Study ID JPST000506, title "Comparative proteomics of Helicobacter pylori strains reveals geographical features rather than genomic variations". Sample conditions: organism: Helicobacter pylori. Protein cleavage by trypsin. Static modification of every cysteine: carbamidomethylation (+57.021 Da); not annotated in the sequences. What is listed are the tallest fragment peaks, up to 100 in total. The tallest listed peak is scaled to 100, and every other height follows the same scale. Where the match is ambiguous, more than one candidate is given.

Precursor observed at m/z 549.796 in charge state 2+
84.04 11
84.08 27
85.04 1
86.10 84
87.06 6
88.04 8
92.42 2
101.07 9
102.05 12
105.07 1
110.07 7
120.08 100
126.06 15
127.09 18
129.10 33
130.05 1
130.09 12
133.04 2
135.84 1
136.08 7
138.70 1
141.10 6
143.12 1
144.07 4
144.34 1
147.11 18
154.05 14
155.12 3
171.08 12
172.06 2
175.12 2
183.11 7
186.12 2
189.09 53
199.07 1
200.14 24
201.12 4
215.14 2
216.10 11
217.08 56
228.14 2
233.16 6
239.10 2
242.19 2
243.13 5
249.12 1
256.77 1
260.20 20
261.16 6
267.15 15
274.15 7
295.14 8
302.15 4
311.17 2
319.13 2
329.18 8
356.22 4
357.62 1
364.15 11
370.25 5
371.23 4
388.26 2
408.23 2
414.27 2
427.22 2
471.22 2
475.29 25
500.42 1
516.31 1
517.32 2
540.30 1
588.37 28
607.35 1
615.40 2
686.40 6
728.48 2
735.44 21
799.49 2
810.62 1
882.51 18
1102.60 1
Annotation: y1 = 147.11; y2 = 260.20; y3 = 388.26; y4 = 475.29; y5 = 588.37; y6 = 735.44; y7 = 882.51; b2 = 217.08; b3 = 364.15; y1-H2O = 129.10; y1-NH3 = 130.09; y2-H2O = 242.19; y3-H2O = 370.25; y3-NH3 = 371.23; b2-H2O = 199.07; a2 = 189.09; internal-LS-H2O = 183.11; internal-LS = 201.12; internal-SQ = 216.10; internal-FL-CO = 233.16; internal-FL = 261.16; internal-FF-CO = 267.15; internal-FF = 295.14; internal-LSQ-H2O = 311.17; internal-LSQ = 329.18; internal-FFL = 408.23; imm. E-H2O = 84.04; imm. K-NH3 = 84.08; imm. L/I = 86.10; imm. Q = 101.07; imm. E = 102.05; imm. F = 120.08
Matches:
1. SEFFLSQLK [99%]
Mods: none; Chemical formula: C52H79N11O15; Matched intensity: 76%; Neutral mass: 1097.577 Da; Stretches of unproven order: S1-E2